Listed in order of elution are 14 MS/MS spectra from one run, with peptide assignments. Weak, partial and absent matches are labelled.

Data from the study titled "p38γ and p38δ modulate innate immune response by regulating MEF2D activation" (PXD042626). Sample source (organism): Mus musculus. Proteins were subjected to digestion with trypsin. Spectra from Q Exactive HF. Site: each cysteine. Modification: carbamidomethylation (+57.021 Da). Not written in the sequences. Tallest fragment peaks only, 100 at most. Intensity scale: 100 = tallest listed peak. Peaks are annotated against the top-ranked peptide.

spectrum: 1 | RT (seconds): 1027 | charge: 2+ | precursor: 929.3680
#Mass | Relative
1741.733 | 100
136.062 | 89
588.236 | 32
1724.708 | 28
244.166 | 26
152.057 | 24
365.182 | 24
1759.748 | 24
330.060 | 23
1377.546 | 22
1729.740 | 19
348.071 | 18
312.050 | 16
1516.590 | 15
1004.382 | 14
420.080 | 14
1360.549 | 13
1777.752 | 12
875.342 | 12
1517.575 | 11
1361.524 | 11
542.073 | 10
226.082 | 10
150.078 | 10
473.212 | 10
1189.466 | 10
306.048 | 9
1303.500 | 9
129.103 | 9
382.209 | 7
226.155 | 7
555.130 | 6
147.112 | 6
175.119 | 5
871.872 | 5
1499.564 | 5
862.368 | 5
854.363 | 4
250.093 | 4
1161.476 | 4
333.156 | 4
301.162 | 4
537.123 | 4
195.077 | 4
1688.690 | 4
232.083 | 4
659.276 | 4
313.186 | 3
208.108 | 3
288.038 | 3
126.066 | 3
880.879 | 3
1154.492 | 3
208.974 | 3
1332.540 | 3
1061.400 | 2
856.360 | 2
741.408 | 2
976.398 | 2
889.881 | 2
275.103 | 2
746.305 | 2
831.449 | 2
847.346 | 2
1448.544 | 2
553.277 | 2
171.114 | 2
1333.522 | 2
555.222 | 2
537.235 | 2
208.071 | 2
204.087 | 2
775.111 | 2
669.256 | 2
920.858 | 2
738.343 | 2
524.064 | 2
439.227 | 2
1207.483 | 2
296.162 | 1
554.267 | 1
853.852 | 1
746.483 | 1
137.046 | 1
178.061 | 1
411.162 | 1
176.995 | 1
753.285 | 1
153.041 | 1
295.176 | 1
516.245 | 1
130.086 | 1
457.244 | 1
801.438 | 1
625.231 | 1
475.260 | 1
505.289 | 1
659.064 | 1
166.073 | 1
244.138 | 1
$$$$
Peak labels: 147.112 -> y1 +K, 244.166 -> y2 +P, 411.162 -> y3 +S[Phospho], 555.222 -> y5 +GS, 669.256 -> y6 +N, 301.162 -> b3 +SGR, 473.212 -> b5 +GD, 588.236 -> b6 +D, 659.276 -> b7 +A, 746.305 -> b8 +S, 875.342 -> b9 +E, 1004.382 -> b10 +E, 1061.400 -> b11 +G, 1189.466 -> b12 +Q, 1303.500 -> b13 +N, 1360.549 -> b14 +G, 129.103 -> y1-H2O, 130.086 -> y1-NH3, 226.155 -> y2-H2O, 313.186 -> y3-H3PO4, 457.244 -> y5-H3PO4, 1516.590 -> b16-H3PO4, 847.346 -> a9, 976.398 -> a10, 1161.476 -> a12, 1332.540 -> a14, 920.858 -> parent-NH3++
Interpretation: SGRGDDASEEGQNGSS[Phospho]PK (almost certain, 98%)
Formula: C67H109N24O36P | Monoisotopic mass: 1856.7174 Da | Matched intensity: 24% | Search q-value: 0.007 | Taxon: Mus musculus | Order not shown by the fragments: S1-R3, G4-D5

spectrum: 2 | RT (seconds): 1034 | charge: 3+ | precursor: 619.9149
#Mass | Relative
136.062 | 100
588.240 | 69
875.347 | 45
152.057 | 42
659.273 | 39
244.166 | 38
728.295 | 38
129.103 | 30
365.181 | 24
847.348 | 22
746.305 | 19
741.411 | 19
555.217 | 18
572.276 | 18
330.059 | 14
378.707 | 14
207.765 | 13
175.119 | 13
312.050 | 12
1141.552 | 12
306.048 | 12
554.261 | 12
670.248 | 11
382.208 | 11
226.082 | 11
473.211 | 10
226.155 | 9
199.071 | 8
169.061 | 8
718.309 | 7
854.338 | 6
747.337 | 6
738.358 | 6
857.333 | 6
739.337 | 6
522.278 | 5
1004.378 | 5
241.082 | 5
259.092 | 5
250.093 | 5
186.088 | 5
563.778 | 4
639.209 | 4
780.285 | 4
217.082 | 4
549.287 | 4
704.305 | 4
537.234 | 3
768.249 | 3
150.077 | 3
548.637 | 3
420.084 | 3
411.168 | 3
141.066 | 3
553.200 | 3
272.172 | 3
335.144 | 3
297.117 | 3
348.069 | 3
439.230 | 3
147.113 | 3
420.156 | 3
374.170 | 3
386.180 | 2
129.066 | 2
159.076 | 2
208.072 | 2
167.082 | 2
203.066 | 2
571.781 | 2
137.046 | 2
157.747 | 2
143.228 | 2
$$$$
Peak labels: 147.113 -> y1 +K, 244.166 -> y2 +P, 411.168 -> y3 +S[Phospho], 555.217 -> y5 +GS, 854.338 -> y8 +GQN, 857.333 -> y16++, 473.211 -> b5, 588.240 -> b6 +D, 659.273 -> b7 +A, 746.305 -> b8 +S, 875.347 -> b9 +E, 1004.378 -> b10 +E, 129.103 -> y1-H2O, 226.155 -> y2-H2O, 780.285 -> y7-NH3, 728.295 -> b8-H2O, 718.309 -> a8, 847.348 -> a9, 386.180 -> internal-GRGD
Interpretation: SGRGDDASEEGQNGSS[Phospho]PK (highly likely, 95%); else SGRGDDASEEGQNGS[Phospho]SPK (less likely, 5%)
The site of the modification is ambiguous.
Formula: C67H109N24O36P | Monoisotopic mass: 1856.7174 Da | Matched intensity: 44% | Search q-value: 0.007 | Taxon: Mus musculus | Order not shown by the fragments: S1-G2, R3-D5, G11-N13, G14-S15

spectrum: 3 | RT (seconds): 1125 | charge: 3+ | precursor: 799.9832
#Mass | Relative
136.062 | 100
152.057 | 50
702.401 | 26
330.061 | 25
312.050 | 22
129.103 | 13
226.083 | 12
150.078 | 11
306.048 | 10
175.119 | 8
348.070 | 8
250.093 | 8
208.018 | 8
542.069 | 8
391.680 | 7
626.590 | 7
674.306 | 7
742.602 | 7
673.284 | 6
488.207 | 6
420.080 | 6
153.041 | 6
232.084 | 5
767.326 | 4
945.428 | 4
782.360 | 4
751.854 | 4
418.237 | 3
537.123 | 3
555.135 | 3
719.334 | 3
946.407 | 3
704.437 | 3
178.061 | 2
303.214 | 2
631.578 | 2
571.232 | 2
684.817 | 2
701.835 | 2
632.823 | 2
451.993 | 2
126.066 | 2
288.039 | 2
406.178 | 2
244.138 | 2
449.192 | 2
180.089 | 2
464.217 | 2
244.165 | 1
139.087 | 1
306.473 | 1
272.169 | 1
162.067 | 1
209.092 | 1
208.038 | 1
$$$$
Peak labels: 303.214 -> y2 +RK, 418.237 -> y3 +D, 719.334 -> y6 +EGD, 945.428 -> y8 +PE, 244.138 -> b2 +SR, 488.207 -> b4 +ED, 673.284 -> b6 +QG, 449.192 -> b8++ +HS, 571.232 -> b10++ +ED, 129.103 -> y1-H2O, 464.217 -> y8-H2O++
Interpretation: SREDQGHSEDSGS[Phospho]PEEGDDRK isolated at M+1 (more likely than not, 65%); else SREDQGHSEDS[Phospho]GSPEEGDDRK isolated at M+1 (less likely, 20%)
The site of the modification is ambiguous.
Taxon: Mus musculus

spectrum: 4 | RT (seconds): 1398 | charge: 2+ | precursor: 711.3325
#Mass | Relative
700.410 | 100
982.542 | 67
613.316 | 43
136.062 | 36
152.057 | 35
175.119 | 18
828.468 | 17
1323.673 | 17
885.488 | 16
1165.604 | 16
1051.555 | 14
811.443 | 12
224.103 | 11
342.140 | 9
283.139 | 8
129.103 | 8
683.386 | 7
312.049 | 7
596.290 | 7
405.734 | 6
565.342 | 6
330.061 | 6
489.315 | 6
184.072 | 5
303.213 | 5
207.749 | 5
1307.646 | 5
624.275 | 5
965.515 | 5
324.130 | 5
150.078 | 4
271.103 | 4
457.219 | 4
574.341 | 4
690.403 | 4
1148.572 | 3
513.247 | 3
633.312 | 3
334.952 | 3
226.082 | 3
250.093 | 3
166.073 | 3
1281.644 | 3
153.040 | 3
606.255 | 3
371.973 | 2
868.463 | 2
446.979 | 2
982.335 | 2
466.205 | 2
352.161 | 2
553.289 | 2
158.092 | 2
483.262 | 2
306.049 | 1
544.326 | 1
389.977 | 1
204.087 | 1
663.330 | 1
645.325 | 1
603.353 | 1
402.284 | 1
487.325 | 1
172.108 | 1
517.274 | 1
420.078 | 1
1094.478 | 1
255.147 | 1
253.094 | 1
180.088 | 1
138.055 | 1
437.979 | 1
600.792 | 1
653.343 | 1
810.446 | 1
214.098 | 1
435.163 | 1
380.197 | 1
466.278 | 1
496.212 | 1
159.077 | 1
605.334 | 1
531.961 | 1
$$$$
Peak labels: 175.119 -> y1 +R, 303.213 -> y2 +K, 402.284 -> y3 +V, 489.315 -> y4 +S, 603.353 -> y5 +N, 700.410 -> y6 +P, 828.468 -> y7 +Q, 885.488 -> y8 +G, 982.542 -> y9 +P, 159.077 -> b2 +AS, 624.275 -> b12++, 158.092 -> y1-NH3, 683.386 -> y6-NH3, 811.443 -> y7-NH3, 405.734 -> y7-H2O++, 868.463 -> y8-NH3, 965.515 -> y9-NH3, 483.262 -> y9-NH3++, 1051.555 -> y10-H3PO4, 1165.604 -> y11-H3PO4, 342.140 -> b4-H3PO4, 496.212 -> b6-H3PO4, 283.139 -> internal-PGQ
Interpretation: ASNS[Phospho]PGQPNSVKR (almost certain, 99%)
Formula: C54H93N20O23P | Monoisotopic mass: 1420.6460 Da | Matched intensity: 53% | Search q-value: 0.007 | Taxon: Mus musculus | Order not shown by the fragments: A1-S2, N3-S4

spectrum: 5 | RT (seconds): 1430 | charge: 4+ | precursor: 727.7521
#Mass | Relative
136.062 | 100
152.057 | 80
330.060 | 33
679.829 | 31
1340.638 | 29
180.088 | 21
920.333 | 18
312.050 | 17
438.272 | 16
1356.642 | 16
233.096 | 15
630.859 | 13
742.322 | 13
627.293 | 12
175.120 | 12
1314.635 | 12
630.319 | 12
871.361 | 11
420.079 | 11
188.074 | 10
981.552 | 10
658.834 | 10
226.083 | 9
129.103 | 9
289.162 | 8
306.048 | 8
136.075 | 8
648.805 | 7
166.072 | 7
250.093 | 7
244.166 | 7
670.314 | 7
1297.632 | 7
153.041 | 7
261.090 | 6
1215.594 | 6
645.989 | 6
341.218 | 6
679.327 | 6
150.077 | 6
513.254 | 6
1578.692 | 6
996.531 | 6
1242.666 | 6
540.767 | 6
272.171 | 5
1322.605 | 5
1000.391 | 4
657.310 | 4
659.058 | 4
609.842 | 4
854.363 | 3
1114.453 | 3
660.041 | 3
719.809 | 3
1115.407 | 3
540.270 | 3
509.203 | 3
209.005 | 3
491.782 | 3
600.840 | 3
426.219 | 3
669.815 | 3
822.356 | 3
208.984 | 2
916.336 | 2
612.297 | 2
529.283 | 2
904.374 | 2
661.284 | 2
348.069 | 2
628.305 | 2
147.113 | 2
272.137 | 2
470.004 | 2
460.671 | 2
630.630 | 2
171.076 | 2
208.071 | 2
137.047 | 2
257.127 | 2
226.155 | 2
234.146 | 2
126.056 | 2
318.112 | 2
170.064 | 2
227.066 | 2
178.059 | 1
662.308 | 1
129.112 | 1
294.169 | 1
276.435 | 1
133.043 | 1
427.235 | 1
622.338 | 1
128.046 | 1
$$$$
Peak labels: 175.120 -> y1 +R, 289.162 -> y2 +N, 426.219 -> y3 +H, 513.254 -> y4 +S, 257.127 -> y4++, 627.293 -> y5 +N, 742.322 -> y6 +D, 871.361 -> y7 +E, 1000.391 -> y8 +E, 1114.453 -> y9 +N, 261.090 -> b2 +ME, 318.112 -> b3 +G, 272.137 -> y2-NH3, 233.096 -> a2, 129.112 -> immonium R, 133.043 -> immonium C(cam)
Interpretation: MEGNGNGHEHCS[Phospho]DCENEEDNSHNR (highly likely, 90%)
Formula: C104H155N40O51PS3 | Monoisotopic mass: 2906.9665 Da | Matched intensity: 13% | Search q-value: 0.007 | Taxon: Mus musculus | Order not shown by the fragments: M1-E2, N4-E15

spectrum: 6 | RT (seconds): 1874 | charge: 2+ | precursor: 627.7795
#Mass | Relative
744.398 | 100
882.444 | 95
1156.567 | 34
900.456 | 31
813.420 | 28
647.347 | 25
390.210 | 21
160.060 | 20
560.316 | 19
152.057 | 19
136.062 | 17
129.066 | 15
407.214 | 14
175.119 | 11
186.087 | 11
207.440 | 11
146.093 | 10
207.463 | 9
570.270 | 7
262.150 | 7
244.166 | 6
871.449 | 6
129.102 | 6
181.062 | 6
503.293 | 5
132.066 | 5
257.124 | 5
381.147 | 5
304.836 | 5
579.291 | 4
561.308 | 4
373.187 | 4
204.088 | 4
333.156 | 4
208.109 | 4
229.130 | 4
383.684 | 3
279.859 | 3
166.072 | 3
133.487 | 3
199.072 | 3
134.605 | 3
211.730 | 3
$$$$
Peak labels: 175.119 -> y1 +R, 262.150 -> y2 +S, 390.210 -> y3 +Q, 503.293 -> y4 +I, 560.316 -> y5 +G, 647.347 -> y6 +S, 744.398 -> y7 +P, 129.066 -> b2 +AG, 257.124 -> b3 +Q, 373.187 -> y3-NH3, 813.420 -> y8-H3PO4, 407.214 -> y8-H3PO4++, 900.456 -> y9-H3PO4, 229.130 -> a3, 186.087 -> internal-GQ
Interpretation: AGQSS[Phospho]PSGIQSR (almost certain, 99%)
Formula: C46H80N17O22P | Monoisotopic mass: 1253.5401 Da | Matched intensity: 50% | Taxon: Mus musculus | Order not shown by the fragments: A1-G2, S4-S5

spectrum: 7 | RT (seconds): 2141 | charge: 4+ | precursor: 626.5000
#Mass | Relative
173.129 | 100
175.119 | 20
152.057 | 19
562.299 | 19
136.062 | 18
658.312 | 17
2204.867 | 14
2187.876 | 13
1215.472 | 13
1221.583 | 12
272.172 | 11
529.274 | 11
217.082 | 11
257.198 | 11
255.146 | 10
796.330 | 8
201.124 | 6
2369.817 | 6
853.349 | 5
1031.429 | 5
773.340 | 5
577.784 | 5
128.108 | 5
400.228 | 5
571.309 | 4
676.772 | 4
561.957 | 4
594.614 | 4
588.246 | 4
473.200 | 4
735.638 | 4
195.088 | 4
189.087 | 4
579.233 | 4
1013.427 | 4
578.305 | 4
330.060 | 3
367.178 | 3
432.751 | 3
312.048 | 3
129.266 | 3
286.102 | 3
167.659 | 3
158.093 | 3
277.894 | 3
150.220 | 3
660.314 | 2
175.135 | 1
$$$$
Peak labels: 175.119 -> y1 +R, 272.172 -> y2 +P, 400.228 -> y3 +Q, 529.274 -> y4 +E, 658.312 -> y5 +E, 773.340 -> y6 +D, 1031.429 -> y8 +EE, 201.124 -> b2 +SI, 158.093 -> y1-NH3, 255.146 -> y2-NH3, 1013.427 -> y8-H2O, 1215.472 -> y10-H3PO4, 676.772 -> y11-H3PO4++, 2204.867 -> y19-H3PO4, 173.129 -> a2, 189.087 -> internal-ES-CO, 195.088 -> internal-GH, 217.082 -> internal-ES
Interpretation: SINDESRGHGHS[Phospho]DEEDEEQPR (highly likely, 95%)
Formula: C94H144N33O46P | Monoisotopic mass: 2501.9681 Da | Matched intensity: 57% | Taxon: Mus musculus | Order not shown by the fragments: S1-I2, N3-D13

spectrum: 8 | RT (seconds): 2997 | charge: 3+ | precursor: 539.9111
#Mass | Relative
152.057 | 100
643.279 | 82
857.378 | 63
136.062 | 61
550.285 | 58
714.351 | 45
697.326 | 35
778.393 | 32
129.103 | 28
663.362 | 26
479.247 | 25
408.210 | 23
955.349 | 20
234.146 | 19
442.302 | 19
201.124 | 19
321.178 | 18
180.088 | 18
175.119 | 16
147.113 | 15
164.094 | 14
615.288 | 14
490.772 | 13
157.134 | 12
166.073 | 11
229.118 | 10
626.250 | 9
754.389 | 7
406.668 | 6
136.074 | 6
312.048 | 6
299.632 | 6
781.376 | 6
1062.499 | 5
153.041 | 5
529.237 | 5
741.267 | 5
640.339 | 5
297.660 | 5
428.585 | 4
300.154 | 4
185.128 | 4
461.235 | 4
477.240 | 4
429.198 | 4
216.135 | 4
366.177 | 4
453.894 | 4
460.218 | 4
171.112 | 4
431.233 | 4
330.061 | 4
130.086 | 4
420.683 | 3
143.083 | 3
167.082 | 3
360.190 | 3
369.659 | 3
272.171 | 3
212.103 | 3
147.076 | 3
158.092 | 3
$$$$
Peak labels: 147.113 -> y1 +K, 234.146 -> y2 +S, 321.178 -> y3 +S, 408.210 -> y4 +S, 479.247 -> y5 +A, 550.285 -> y6 +A, 663.362 -> y7 +I, 778.393 -> y8 +D, 460.218 -> b4, 955.349 -> b8, 129.103 -> y1-H2O, 130.086 -> y1-NH3, 216.135 -> y2-H2O, 461.235 -> y5-H2O, 529.237 -> b5-H3PO4, 643.279 -> b6-H3PO4, 857.378 -> b8-H3PO4, 147.076 -> a2, 143.083 -> internal-AA, 157.134 -> internal-IA-CO, 185.128 -> internal-IA, 201.124 -> internal-DI-CO, 229.118 -> internal-DI, 300.154 -> internal-DIA
Interpretation: SSRES[Phospho]NVDIAASSSK (highly likely, 85%); else SS[Phospho]RESNVDIAASSSK (less likely, 5%); else S[Phospho]SRESNVDIAASSSK (less likely, 5%)
The site of the modification is ambiguous.
Formula: C60H105N20O30P | Monoisotopic mass: 1616.7043 Da | Matched intensity: 51% | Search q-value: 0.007 | Taxon: Mus musculus | Order not shown by the fragments: S1-E4, S5-V7

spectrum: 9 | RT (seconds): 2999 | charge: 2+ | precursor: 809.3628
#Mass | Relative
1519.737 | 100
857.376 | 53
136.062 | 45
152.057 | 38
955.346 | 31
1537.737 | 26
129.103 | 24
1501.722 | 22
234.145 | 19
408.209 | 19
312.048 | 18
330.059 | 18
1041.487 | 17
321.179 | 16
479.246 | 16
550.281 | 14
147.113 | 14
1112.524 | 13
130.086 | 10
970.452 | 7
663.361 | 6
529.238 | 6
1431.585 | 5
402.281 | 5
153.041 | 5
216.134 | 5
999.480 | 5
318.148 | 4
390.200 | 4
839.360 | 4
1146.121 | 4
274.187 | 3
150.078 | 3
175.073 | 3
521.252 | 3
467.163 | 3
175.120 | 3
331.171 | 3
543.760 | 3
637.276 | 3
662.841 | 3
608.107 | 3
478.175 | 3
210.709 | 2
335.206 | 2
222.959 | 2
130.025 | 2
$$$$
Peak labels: 147.113 -> y1 +K, 234.145 -> y2 +S, 321.179 -> y3 +S, 408.209 -> y4 +S, 479.246 -> y5 +A, 550.281 -> y6 +A, 663.361 -> y7 +I, 175.073 -> b2 +SS, 331.171 -> b3 +R, 955.346 -> b8, 478.175 -> b8++, 129.103 -> y1-H2O, 130.086 -> y1-NH3, 216.134 -> y2-H2O, 390.200 -> y4-H2O, 529.238 -> b5-H3PO4, 857.376 -> b8-H3PO4, 970.452 -> b9-H3PO4, 1041.487 -> b10-H3PO4, 521.252 -> b10-H3PO4++, 1112.524 -> b11-H3PO4
Interpretation: SSRES[Phospho]NVDIAASSSK (almost certain, 98%)
Formula: C60H105N20O30P | Monoisotopic mass: 1616.7043 Da | Matched intensity: 46% | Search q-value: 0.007 | Taxon: Mus musculus | Order not shown by the fragments: E4-D8

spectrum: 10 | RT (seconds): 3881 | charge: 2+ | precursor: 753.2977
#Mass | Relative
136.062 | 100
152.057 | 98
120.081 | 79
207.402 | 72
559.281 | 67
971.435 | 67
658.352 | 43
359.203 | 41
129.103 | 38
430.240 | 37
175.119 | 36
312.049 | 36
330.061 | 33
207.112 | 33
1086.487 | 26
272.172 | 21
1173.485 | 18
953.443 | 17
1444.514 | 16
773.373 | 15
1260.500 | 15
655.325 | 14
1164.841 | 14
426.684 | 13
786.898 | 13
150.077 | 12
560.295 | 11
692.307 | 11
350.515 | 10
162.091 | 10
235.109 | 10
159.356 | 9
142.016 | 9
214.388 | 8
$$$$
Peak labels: 175.119 -> y1 +R, 272.172 -> y2 +P, 359.203 -> y3 +S, 430.240 -> y4 +A, 559.281 -> y5 +E, 658.352 -> y6 +V, 773.373 -> y7 +D, 235.109 -> b2 +FS, 971.435 -> y9-H3PO4, 207.112 -> a2, 120.081 -> immonium F
Interpretation: FSSDES[Phospho]DVEASPR (highly likely, 95%)
Formula: C58H89N16O29P | Monoisotopic mass: 1504.5719 Da | Matched intensity: 43% | Taxon: Mus musculus | Order not shown by the fragments: F1-S2, S3-S6

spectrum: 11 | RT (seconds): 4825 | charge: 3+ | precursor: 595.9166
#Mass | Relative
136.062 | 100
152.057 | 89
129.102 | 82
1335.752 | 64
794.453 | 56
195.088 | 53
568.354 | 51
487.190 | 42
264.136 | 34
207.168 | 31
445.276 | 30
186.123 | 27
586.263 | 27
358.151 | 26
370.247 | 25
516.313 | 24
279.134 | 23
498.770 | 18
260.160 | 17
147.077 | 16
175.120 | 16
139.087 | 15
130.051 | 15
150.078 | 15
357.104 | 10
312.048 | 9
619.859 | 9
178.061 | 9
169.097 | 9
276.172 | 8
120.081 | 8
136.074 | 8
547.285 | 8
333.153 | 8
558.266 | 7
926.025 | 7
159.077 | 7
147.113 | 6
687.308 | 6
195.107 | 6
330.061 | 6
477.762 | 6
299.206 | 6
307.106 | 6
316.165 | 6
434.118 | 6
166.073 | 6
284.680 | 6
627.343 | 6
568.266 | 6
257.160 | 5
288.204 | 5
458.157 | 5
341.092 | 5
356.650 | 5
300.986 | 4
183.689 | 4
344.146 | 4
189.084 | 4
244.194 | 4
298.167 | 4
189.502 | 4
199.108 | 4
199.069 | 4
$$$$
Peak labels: 147.077 -> y1 +Q, 260.160 -> y2 +L, 445.276 -> y4 +GK, 516.313 -> y5 +A, 195.088 -> b2 +GH, 358.151 -> b3 +Y, 487.190 -> b4 +E, 586.263 -> b5 +V, 687.308 -> b6 +T, 130.051 -> y1-NH3, 370.247 -> y3-H2O, 627.343 -> y6-H2O, 558.266 -> a5, 257.160 -> internal-AGK, 299.206 -> internal-GKL, 136.074 -> immonium Y
Interpretation: GHYEVTGS[Phospho]DDEAGKLQ (highly likely, 95%)
Formula: C71H109N20O32P | Monoisotopic mass: 1784.7254 Da | Matched intensity: 28% | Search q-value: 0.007 | Taxon: Mus musculus | Order not shown by the fragments: G1-H2, G7-E11, G13-K14

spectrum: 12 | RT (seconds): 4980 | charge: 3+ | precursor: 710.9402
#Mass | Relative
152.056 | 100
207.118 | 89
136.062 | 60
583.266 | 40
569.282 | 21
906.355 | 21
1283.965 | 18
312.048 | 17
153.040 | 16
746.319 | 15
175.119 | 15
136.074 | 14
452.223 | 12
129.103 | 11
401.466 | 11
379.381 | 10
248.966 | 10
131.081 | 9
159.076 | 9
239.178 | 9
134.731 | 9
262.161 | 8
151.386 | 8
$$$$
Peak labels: 175.119 -> y1 +R, 452.223 -> y3 +NY, 583.266 -> y4 +M, 746.319 -> y5 +Y, 906.355 -> y6 +C, 159.076 -> b2 +SA, 569.282 -> b6-H3PO4, 131.081 -> a2, 136.074 -> immonium Y
Interpretation: SAARNS[Phospho]PSGDSDCYMNYR (more likely than not, 75%); else SAARNSPSGDS[Phospho]DCYMNYR (less likely, 5%); else SAARNSPS[Phospho]GDSDCYMNYR (less likely, 5%); else none of these (less likely, 15%)
The site of the modification is ambiguous.
Taxon: Mus musculus

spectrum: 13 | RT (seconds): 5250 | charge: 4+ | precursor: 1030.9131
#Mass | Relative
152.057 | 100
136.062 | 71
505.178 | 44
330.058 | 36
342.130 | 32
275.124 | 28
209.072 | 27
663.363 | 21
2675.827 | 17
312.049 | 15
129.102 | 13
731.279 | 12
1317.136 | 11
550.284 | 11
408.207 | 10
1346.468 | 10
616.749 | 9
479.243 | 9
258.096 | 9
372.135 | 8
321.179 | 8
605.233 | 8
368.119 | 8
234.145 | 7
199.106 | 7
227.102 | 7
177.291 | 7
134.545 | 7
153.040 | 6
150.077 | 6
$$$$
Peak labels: 234.145 -> y2 +SK, 321.179 -> y3 +S, 408.207 -> y4 +S, 479.243 -> y5 +A, 550.284 -> y6 +A, 663.363 -> y7 +I, 275.124 -> b2 +HH, 505.178 -> b4 +DD, 731.279 -> b6 +PE, 129.102 -> y1-H2O, 372.135 -> b3-H2O, 342.130 -> internal-DPE, 368.119 -> internal-HDD
Interpretation: HHDDPEKEQDNPEDPVNS[Phospho]PYS[Phospho]SRES[Phospho]NVDIAASSSK (less likely, 15%); else HHDDPEKEQDNPEDPVNS[Phospho]PYSS[Phospho]RES[Phospho]NVDIAASSSK (less likely, 15%); else HHDDPEKEQDNPEDPVNS[Phospho]PYS[Phospho]S[Phospho]RESNVDIAASSSK (less likely, 15%); else HHDDPEKEQDNPEDPVNS[Phospho]PY[Phospho]SSRES[Phospho]NVDIAASSSK (less likely, 10%); else none of these (about even, 45%)
The site of the modification is ambiguous.

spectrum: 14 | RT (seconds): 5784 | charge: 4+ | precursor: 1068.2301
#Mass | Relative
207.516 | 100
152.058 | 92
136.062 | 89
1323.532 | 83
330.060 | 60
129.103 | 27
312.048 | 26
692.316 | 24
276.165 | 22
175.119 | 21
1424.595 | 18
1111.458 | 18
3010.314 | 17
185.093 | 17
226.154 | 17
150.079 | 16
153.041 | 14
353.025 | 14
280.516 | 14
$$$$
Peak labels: 175.119 -> y1 +R, 276.165 -> y2 +T, 692.316 -> y6, 1111.458 -> y9 +QCM, 1323.532 -> y11 +PD, 1424.595 -> y12 +T, 226.154 -> b2 +KP
Interpretation: KPS[Phospho]ELNGEASKSQEM[Oxidation]VHLVNKEPSETPDQCMTADETR isolated at M+1 (less likely, 15%); else KPSELNGEASKS[Phospho]QEM[Oxidation]VHLVNKEPSETPDQCMTADETR isolated at M+1 (less likely, 10%); else KPSELNGEAS[Phospho]KSQEM[Oxidation]VHLVNKEPSETPDQCMTADETR isolated at M+1 (less likely, 10%); else KPSELNGEASKSQEM[Oxidation]VHLVNKEPS[Phospho]ETPDQCMTADETR isolated at M+1 (less likely, 10%); else none of these (about even, 55%)
The site of the modification is ambiguous.